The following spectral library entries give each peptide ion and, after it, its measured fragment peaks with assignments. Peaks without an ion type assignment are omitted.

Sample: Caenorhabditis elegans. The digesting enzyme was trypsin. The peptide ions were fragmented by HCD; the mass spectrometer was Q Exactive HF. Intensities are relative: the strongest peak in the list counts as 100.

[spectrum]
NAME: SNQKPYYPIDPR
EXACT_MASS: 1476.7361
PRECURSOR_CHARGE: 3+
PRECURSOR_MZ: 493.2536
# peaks
272.1715[100] <y(2)>
136.0757[41] <imm. Y>
597.3356[25] <y(5)>
326.1707[15] <internal PID>
718.3514[11] <b(6)>
184.0733[10] <b(2)-18>
175.1189[8] <y(1)>
299.1714[6] <y(5)^2>
202.0822[6] <b(2)>
424.1849[5] <internal PYY>
261.1234[5] <internal PY>
183.1493[5] <internal PI-28>
881.4155[4] <b(7)>
233.1282[3] <internal PY-28>
500.2820[3] <y(4)>
255.1450[3] <y(2)-17>
330.1411[3] <b(3)>
701.3258[3] <b(6)-17>
185.0555[3] <b(2)-17>
552.2824[2] <internal KPYY>
211.1438[2] <internal PI>
458.2318[2] <b(4)>
1020.5129[2] <y(8)>
How sure: 99%

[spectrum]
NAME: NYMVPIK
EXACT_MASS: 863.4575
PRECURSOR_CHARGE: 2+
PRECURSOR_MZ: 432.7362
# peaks
357.2496[100] <y(3)>
86.0970[77] <imm. L/I>
250.1186[64] <a(2)>
136.0758[53] <imm. Y>
147.1128[41] <y(1)>
70.0658[35] <imm. P>
72.0815[33] <imm. V>
84.0813[31] <imm. K-17>
587.3589[31] <y(5)>
456.3185[30] <y(4)>
129.1024[26] <y(1)-18>
87.0559[24] <a(1)>
130.0864[20] <y(1)-17>
183.1492[19] <internal PI-28>
211.1443[16] <internal PI>
104.0533[14] <imm. M>
278.1134[11] <b(2)>
260.1969[9] <y(2)>
197.1284[7] <internal VP>
409.1541[6] <b(3)>
261.0862[6] <b(2)-17>
750.4194[6] <y(6)>
How sure: 99%

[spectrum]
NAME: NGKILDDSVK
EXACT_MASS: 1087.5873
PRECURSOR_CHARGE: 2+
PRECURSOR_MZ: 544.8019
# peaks
84.0814[100] <imm. K-17>
789.4357[99] <y(7)>
676.3516[60] <y(6)>
300.1669[30] <b(3)>
129.1024[24] <y(1)-18>
563.2675[24] <y(5)>
413.2508[20] <b(4)>
147.1128[17] <y(1)>
86.0970[16] <imm. L/I>
487.7792[16] <y(9)^2>
448.2401[14] <y(4)>
333.2133[13] <y(3)>
186.1237[10] <internal GK>
130.0865[9] <y(1)-17>
283.1404[8] <b(3)-17>
87.0559[6] <a(1)>
246.1812[5] <y(2)>
385.2555[5] <a(4)>
282.1565[5] <b(3)-18>
526.3351[4] <b(5)>
272.1718[3] <a(3)>
771.4229[3] <y(7)-18>
431.1769[3] <internal LDDS>
187.1079[3] <internal SV>
417.1621[2] <internal DDSV>
641.3622[1] <b(6)>
How sure: 99%